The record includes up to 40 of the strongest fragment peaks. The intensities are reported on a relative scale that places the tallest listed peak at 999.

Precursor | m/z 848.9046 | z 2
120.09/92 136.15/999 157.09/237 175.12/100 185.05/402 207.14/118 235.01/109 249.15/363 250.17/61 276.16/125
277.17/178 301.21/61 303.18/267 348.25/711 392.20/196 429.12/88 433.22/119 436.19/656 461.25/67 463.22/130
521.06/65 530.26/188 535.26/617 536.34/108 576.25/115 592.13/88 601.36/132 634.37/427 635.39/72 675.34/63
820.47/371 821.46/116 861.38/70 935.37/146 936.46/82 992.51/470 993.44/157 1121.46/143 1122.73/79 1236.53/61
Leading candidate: IAYLDEGDWVVC[Carbamidomethyl]TR (firm)
Share of listed intensity explained: 74%; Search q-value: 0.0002; Precursor neutral mass: 1695.795 Da; Residues whose order the peaks leave open: I1-A2
Peak assignments: 136.15 (Imm-Y), 348.25 (b3), 436.19 (y3), 535.26 (y4), 992.51 (y8), 634.37 (y5), 185.05 (b2), 820.47 (y6), 157.09 (a2 or y1-18), 993.44 (y8 iso1), 935.37 (y7), 1121.46 (y9), 276.16 (y2), 433.22 (a4), 821.46 (y6 iso1), 576.25 (b5), 536.34 (y4 iso1), 175.12 (y1), 936.46 (y7 iso1), 635.39 (y5 iso1), 461.25 (b4), 675.34 (y11^2), 1236.53 (y10)

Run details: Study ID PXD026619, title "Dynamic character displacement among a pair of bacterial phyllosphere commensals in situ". The study covers Rhizobium sp. Leaf68 and Sphingomonas sp. Leaf257. Cell pellets lysed in urea with sonication, reduced, alkylated, trypsin digested, C18 desalted; analysed by nanoUPLC on Orbitrap Fusion Tribrid, 3% ACN/0.1% FA resolubilization. Proteins were digested with trypsin. Acquisition: HCD on Orbitrap Fusion. Fragment masses are of low resolution, good to about 0.5 m/z.